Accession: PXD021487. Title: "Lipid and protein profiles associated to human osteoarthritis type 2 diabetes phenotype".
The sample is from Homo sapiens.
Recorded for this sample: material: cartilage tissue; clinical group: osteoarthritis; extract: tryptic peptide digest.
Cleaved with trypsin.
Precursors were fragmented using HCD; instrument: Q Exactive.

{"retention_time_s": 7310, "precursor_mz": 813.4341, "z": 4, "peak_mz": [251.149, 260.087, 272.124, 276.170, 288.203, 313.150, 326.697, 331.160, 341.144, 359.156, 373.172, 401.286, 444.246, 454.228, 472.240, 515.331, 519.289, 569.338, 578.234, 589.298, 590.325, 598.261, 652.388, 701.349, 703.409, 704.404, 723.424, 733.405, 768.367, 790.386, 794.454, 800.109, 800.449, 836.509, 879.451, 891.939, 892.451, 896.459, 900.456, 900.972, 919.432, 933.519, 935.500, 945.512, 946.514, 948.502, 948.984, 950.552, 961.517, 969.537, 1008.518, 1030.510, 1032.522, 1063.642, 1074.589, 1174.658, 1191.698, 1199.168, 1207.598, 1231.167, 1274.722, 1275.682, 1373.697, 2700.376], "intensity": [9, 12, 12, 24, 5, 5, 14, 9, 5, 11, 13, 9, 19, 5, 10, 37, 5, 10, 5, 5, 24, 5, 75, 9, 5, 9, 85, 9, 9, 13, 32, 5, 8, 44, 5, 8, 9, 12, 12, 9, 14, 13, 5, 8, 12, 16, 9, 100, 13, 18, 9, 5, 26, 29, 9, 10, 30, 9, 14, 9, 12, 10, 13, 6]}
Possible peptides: {"LSDGVFK(carb)PDTFHGLKNLM(ox)QLNLAHNILR": "speculative, 20%", "LSDGVFKPDTFHGLK(carb)NLM(ox)QLNLAHNILR": "speculative, 20%"}
Neutral mass: 3249.707 Da
Fragment assignments for the first candidate: internal-SDG at 260.087, internal-DGV at 272.124, y(2) at 288.203, y(5)^2 at 326.697, internal-SDGV at 359.156, b(4) at 373.172, y(3) at 401.286, a(5) at 444.246, b(5)-H2O at 454.228, b(5) at 472.240, y(4) at 515.331, internal-PDTFH at 598.261, y(5) at 652.388, y(6) at 723.424, y(7) at 836.509, b(16)-NH3^2 at 891.939, b(16)^2 at 900.456, y(8)-NH3 at 933.519, y(8) at 950.552, b(18)^2 at 1030.510, y(9) at 1063.642, y(18)^2 at 1074.589, y(10)-NH3 at 1174.658, y(10) at 1191.698, y(21)-CH4SO^2 at 1199.168, y(21)^2 at 1231.167